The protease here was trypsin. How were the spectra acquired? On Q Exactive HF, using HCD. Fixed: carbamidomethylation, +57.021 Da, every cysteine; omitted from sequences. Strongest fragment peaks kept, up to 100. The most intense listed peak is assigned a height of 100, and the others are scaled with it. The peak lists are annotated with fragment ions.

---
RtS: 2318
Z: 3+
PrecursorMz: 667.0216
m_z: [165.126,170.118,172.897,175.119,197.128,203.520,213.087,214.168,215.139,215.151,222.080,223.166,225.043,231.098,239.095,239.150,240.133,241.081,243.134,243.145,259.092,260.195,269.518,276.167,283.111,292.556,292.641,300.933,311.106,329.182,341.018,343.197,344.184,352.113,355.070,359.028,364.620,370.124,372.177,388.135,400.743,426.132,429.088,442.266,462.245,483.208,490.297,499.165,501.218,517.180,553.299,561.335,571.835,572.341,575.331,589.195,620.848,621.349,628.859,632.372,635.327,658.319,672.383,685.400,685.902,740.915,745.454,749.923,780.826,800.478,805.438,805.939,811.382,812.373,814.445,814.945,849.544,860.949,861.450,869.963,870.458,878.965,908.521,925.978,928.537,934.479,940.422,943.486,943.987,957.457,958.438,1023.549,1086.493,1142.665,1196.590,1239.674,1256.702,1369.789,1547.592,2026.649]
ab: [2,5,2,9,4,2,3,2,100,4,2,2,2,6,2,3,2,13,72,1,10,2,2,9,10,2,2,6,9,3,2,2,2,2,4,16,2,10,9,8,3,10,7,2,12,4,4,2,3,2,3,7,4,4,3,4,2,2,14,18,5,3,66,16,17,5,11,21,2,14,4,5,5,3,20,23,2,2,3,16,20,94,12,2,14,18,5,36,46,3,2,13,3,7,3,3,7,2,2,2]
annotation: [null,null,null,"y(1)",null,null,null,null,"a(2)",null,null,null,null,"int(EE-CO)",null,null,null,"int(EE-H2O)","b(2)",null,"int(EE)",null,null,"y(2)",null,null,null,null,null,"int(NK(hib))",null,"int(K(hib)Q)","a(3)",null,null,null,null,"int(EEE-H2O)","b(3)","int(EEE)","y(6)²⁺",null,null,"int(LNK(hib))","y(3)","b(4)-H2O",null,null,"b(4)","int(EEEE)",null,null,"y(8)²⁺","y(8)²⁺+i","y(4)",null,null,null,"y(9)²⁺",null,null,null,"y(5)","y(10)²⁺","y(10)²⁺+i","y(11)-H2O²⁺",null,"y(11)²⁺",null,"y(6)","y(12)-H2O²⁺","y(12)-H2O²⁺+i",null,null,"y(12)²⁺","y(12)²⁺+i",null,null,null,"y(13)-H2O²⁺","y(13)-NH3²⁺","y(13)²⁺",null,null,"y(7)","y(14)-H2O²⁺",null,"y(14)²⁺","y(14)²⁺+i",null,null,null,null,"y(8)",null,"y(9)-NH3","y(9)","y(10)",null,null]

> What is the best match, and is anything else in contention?
IEEEELNK(hib)QKPIWTR
Chance of being right: 0.90
Runners-up: -

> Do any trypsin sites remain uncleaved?
None present.

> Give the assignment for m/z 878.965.
m/z 878.965 is identified as y(13)²⁺, representing the last 13 residues (EEELNKQKPIWTR), charge 2+.

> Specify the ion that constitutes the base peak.
The annotation at m/z 215.139 is a(2), which stands for the first 2 residues (IE), charge 1+, minus CO.

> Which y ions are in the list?
y1, y2, y3, y4, y5, y6, y7, y8, y9, y10, y11, y12, y13 and y14.